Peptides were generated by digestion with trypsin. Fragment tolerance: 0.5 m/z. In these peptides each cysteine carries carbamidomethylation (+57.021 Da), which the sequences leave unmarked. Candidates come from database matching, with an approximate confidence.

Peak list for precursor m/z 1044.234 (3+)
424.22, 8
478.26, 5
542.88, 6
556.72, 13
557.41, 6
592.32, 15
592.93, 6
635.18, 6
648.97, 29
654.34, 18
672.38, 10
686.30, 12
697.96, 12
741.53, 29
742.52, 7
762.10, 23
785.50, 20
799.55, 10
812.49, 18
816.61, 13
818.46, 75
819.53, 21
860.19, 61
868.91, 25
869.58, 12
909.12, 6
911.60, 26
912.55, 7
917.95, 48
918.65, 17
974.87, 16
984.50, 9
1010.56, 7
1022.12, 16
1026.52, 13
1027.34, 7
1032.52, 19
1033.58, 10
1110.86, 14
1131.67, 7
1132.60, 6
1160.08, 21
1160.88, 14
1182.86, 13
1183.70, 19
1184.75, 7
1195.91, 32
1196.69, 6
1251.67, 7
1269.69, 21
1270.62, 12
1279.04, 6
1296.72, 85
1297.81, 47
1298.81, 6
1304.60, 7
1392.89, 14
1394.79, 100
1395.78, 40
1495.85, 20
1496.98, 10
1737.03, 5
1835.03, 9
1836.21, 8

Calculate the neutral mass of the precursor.
In daltons, 3129.680, from (m/z − 1.00728) × 3.

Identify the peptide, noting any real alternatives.
ALVQIHHGGAQALPELTPDGDVVAPSPISLK - 99%

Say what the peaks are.
1394.79 is y14, 1296.72 is b13, 818.46 is b16(2+), 860.19 is b17-H2O(2+), 917.95 is y18(2+) or b18(2+), 1395.78 is y14 isotope, 1195.91 is b24(2+), 648.97 is b13(2+), 741.53 is y7, 911.60 is y9, 762.10 is b15(2+), 1160.08 is b23(2+), 1495.85 is y15, 1183.70 is b12, 812.49 is y8, 974.87 is y19(2+) or b19(2+), 592.32 is b12(2+), 1110.86 is b22(2+), 1392.89 is b28(2+), 556.72 is b11(2+), 1182.86 is y12, 799.55 is b7, 1496.98 is y15 isotope, 984.50 is b10, 1835.03 is y18, 1836.21 is y18 isotope, 912.55 is y9 isotope, 742.52 is y7 isotope, 1184.75 is b12 isotope, 557.41 is y5, 1737.03 is b17

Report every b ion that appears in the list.
b7, b10, b11, b12, b13, b15, b16, b17, b22, b23, b24 and b28.

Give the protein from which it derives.
NADH-dependent flavin oxidoreductase (NWMN_0826, A0A0H3KBS1), residues 101 to 131.

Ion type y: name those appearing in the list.
y5, y7, y8, y9, y12, y14, y15 and y18.